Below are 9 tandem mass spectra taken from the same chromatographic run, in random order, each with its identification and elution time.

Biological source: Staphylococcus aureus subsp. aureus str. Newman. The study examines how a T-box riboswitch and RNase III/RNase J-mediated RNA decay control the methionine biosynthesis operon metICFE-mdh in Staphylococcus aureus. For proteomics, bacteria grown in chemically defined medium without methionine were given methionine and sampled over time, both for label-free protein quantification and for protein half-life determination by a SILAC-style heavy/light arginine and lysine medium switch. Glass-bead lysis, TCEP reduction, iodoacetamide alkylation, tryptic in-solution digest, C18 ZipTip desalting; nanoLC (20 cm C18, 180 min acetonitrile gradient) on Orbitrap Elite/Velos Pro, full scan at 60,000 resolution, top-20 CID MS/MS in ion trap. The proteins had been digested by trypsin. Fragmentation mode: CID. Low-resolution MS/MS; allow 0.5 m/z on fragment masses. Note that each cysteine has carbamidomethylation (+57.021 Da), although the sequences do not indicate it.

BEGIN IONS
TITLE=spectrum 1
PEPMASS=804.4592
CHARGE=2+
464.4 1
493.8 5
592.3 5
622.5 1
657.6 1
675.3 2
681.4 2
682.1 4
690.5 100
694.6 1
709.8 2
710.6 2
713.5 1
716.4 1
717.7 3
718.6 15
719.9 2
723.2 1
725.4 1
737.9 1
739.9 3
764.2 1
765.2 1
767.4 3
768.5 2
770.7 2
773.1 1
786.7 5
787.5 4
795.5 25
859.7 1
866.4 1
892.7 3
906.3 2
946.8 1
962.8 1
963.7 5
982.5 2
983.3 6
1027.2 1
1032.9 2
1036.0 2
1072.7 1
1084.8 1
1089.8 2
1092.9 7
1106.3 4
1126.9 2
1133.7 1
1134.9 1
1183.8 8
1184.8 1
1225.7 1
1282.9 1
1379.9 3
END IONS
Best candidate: EVPVGYANNFLLK[+8.0142]K[+8.0142]
Conf.: 99%
Peak identities: y12(2+) = 690.5; precursor-18(2+) = 795.5; b13-18(2+) = 718.6; y10 = 1183.8; y8 = 963.7; y12 = 1379.9; y7 = 892.7; y9 = 1126.9; y10 iso1 = 1184.8
RT: 88.1 min

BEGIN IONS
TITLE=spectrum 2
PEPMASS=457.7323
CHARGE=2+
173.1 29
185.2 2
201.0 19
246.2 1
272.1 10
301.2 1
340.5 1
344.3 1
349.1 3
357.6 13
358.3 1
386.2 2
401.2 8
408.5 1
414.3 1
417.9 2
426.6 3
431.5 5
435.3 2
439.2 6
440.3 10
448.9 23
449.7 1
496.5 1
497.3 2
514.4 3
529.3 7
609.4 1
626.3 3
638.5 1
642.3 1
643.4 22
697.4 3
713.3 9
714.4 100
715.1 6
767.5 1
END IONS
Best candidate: SIANQESR[+10.0083]
Conf.: 99%
Peak identities: y6 = 714.4; a2 = 173.1; precursor-18(2+) = 448.9; y5 or b6 = 643.4; b2 = 201.0; y6(2+) = 357.6; y2 or b3 = 272.1; b7-17 = 713.3; y3 = 401.2; y4 = 529.3; b5 = 514.4; y6-17 = 697.4; b4 = 386.2; y1 = 185.2
RT: 18.2 min

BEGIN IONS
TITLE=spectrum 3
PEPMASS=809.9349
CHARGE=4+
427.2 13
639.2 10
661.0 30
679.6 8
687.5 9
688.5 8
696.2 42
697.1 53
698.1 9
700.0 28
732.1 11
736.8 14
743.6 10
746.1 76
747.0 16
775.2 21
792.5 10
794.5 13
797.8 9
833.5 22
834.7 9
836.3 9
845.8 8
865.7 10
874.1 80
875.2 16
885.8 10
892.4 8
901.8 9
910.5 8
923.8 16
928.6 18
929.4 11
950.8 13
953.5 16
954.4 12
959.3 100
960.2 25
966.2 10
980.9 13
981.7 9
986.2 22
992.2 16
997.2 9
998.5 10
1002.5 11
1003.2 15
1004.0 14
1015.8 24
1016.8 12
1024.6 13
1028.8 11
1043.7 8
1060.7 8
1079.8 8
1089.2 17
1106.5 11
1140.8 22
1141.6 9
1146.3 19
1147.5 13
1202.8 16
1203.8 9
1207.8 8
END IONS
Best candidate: R[+10.0083]PDLTFATLDHNVPTIDIFNIK[+8.0142]DEIANK[+8.0142]
Conf.: 99%
Peak identities: b17(2+) = 959.3; y15(2+) = 874.1; b13(2+) = 746.1; b12(2+) = 696.2; y11(2+) = 661.0; b18(2+) = 1015.8; b10 = 1140.8; y7 = 833.5; y13(2+) = 775.2; b20(2+) = 1146.3; y8-18 = 928.6; b19(2+) = 1089.2; y16(2+) = 923.8; b21(2+) = 1202.8; b14(2+) or b7-17 = 794.5; y17(2+) = 980.9; y8-18 iso1 = 929.4; y19(2+) = 1106.5; b10 iso1 = 1141.6; b16(2+) = 901.8; y7 iso1 = 834.7; y10 = 1207.8; y9 = 1060.7
RT: 132.6 min

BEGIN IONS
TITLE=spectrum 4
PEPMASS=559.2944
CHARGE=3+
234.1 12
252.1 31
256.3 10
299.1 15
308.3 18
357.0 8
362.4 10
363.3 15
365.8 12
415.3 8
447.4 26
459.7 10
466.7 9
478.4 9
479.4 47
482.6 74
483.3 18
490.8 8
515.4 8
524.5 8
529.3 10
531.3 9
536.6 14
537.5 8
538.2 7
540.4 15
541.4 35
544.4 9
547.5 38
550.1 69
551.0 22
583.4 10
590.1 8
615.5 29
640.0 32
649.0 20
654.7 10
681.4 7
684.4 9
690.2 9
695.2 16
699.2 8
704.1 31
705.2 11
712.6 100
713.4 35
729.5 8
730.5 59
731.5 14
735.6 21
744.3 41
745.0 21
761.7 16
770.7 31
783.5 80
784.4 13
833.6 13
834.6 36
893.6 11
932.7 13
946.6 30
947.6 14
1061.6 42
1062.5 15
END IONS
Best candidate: GMVR[+10.0083]EEAYDK[+8.0142]VQPK[+8.0142]
Conf.: 99%
Peak identities: b6 or y6-18 = 712.6; b7 = 783.5; y8(2+) = 482.6; y6 = 730.5; y4 = 479.4; b9 = 1061.6; y12(2+) = 744.3; y9(2+) = 547.5; b11-18(2+) = 640.0; b12-18(2+) = 704.1; y2 = 252.1; b8 or y8-18 = 946.6; y5 = 615.5; y7(2+) = 447.4; y12-18(2+) = 735.6; b11(2+) = 649.0; y5(2+) = 308.3; y11(2+) = 695.2; b13(2+) = 761.7; y3-17 = 363.3; b9 iso1 = 1062.5; y6 iso1 = 731.5; b7 iso1 = 784.4; y7 = 893.6; y3-18 = 362.4; b5 = 583.4; b9(2+) = 531.3; a6 = 684.4; b6(2+) = 357.0
RT: 40.3 min

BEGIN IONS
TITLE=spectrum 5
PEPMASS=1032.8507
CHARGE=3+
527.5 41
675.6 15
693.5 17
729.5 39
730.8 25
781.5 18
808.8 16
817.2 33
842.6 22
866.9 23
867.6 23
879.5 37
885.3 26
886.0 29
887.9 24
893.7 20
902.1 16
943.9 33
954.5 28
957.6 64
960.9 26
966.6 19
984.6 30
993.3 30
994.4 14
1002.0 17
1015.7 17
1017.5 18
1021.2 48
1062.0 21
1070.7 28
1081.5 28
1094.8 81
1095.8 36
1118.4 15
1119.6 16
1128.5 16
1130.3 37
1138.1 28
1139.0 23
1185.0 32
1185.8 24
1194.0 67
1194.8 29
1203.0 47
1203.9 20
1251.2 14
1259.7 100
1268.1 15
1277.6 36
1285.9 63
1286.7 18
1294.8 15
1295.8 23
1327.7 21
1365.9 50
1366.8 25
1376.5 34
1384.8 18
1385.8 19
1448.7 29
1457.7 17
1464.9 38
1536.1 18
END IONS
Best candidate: SLQDK[+8.0142]LENSNGEHTAVATVHDISDTIQR[+10.0083]
Conf.: 99%
Peak identities: y9 = 1094.8; y8 = 957.6; b24(2+) = 1285.9; y12 = 1365.9; y22(2+) = 1203.0; y4 = 527.5; y6 = 729.5; y13 = 1464.9; y9 iso1 = 1095.8; b15(2+) = 817.2; b22(2+) = 1185.0; b19-18(2+) = 993.3; b20(2+) = 1070.7; y21(2+) = 1138.1; y12 iso1 = 1366.8; y16(2+) = 887.9; a12 = 1295.8; b16(2+) = 866.9; y7 = 842.6; y26(3+) = 966.6; y25(2+) = 1384.8; b14(2+) = 781.5; b6 = 693.5; b17(2+) = 902.1; b21(2+) = 1128.5; b6-18 = 675.6; y11 = 1294.8
RT: 92.6 min

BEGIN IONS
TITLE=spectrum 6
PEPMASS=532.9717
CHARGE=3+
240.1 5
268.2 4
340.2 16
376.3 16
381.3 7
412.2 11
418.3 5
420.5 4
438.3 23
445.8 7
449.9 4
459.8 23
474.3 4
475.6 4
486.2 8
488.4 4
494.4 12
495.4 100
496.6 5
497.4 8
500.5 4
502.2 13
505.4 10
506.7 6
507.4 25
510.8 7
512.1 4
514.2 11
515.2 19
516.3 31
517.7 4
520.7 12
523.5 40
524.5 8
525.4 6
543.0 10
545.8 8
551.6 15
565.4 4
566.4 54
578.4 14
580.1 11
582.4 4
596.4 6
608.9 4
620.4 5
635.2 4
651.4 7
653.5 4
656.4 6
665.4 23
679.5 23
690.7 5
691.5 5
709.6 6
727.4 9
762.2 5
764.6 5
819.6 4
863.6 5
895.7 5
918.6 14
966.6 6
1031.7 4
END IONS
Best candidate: MK[+8.0142]PAAPGTGVIAGGPVR[+10.0083]
Conf.: 99%
Peak identities: y5 = 495.4; y6 = 566.4; b11(2+) = 516.3; b5 = 507.4; b10(2+) or y10-18(2+) = 459.8; y15(2+) = 665.4; y4 = 438.3; y7 = 679.5; b10 = 918.6; b12-18(2+) = 543.0; y11(2+) = 497.4; y12(2+) = 545.8; y3 = 381.3; b11 = 1031.7; b14(2+) = 608.9; b9 = 819.6; b2 = 268.2
RT: 51.2 min

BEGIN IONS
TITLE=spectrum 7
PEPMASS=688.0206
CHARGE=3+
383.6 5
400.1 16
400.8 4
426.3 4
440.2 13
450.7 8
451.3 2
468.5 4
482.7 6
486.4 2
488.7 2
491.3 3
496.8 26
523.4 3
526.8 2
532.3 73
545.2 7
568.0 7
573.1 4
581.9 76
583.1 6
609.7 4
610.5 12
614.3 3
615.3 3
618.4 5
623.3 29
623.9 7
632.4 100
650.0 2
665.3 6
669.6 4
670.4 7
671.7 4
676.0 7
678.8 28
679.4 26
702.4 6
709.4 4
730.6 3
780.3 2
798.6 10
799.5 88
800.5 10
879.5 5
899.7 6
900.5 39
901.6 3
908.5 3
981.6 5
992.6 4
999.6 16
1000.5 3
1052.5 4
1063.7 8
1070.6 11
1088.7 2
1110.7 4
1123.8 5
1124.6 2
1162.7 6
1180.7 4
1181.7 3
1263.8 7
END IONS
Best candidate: YR[+10.0083]PHSDIIAVTPSEETAR[+10.0083]
Conf.: 99%
Peak identities: b11(2+) = 632.4; y7 = 799.5; b10(2+) = 581.9; b9(2+) = 532.3; y8 = 900.5; b11-18(2+) or a5 = 623.3; b8(2+) = 496.8; y9 = 999.6; y7(2+) = 400.1; b7(2+) = 440.2; y10 = 1070.6; y7 iso1 = 800.5; b9 = 1063.7; b11 = 1263.8; y6 = 702.4; b10 = 1162.7; y9-18 = 981.6; b7 = 879.5; b8 = 992.6; y8 iso1 = 901.6; y9 iso1 = 1000.5; y4 = 486.4
RT: 52.8 min

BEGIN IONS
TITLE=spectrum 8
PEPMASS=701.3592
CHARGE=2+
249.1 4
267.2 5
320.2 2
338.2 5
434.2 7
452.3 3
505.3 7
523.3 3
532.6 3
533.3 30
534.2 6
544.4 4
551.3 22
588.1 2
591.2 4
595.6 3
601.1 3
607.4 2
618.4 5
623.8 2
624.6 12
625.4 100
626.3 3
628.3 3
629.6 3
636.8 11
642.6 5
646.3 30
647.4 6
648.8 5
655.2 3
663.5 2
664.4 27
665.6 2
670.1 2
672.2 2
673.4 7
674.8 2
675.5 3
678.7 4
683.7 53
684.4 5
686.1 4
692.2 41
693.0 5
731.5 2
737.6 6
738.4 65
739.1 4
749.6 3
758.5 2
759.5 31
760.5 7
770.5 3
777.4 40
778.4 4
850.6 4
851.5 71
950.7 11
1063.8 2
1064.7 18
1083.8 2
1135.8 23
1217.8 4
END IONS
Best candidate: EHANVILPNNDR[+10.0083]
Conf.: 99%
Peak identities: y5 = 625.4; y7 = 851.5; y6 = 738.4; precursor-18(2+) = 692.2; b7 = 777.4; b7-18 = 759.5; b6-18 = 646.3; b5-18 = 533.3; b6 = 664.4; y10 = 1135.8; b5 = 551.3; y9 = 1064.7; y8 = 950.7; y11(2+) = 636.8; b4-18 = 434.2; b2 = 267.2; b3 = 338.2; b2-18 = 249.1; b7 iso1 = 778.4; b11 = 1217.8; b4 = 452.3; y5 iso1 = 626.3; a5 = 523.3; b6 iso1 = 665.6; b3-18 = 320.2
RT: 43.2 min

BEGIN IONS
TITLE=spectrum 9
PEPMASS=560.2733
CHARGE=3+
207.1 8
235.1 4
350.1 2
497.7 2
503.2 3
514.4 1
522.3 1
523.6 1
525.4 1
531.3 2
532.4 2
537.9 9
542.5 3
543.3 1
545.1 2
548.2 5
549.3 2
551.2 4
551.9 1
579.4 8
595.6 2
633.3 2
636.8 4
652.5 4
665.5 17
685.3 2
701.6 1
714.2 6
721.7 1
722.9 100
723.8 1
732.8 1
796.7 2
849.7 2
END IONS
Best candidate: SFDGDYK[+8.0142]QNINSFK[+8.0142]
Conf.: 99%
Peak identities: y12(2+) = 722.9; y11(2+) = 665.5; y9(2+) = 579.4; a2 = 207.1; b2 = 235.1; y4 = 503.2; b3 = 350.1; y13(2+) = 796.7; b6 = 685.3; b9(2+) = 532.4
RT: 68.1 min